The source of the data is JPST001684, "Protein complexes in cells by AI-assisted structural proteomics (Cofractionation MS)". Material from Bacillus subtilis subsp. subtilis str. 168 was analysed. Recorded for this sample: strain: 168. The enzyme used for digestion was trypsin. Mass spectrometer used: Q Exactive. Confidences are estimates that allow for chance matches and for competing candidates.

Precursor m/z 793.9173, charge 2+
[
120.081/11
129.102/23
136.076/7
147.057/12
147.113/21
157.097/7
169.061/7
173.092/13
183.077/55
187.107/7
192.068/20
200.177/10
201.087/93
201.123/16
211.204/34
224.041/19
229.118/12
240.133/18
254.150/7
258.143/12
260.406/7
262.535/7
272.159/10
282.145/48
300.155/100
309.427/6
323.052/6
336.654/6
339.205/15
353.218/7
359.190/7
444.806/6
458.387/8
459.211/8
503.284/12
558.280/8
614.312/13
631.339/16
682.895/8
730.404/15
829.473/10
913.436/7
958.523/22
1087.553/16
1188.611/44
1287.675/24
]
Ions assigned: 147.113 y1 | 503.284 y4 | 631.339 y5 | 730.404 y6 | 829.473 y7 | 958.523 y8 | 1087.553 y9 | 1188.611 y10 | 1287.675 y11 | 300.155 b3 | 129.102 y1-18 | 258.143 y2-18 | 614.312 y5-17 | 169.061 b2-18 | 282.145 b3-18 | 272.159 a3 | 201.123 internal VT | 229.118 internal EV | 459.211 internal VTEE
Candidate: EGLVTEEVVQNIEK
Probability correct: 0.75
Other possibilities: none in contention
Precursor neutral mass: 1585.820 Da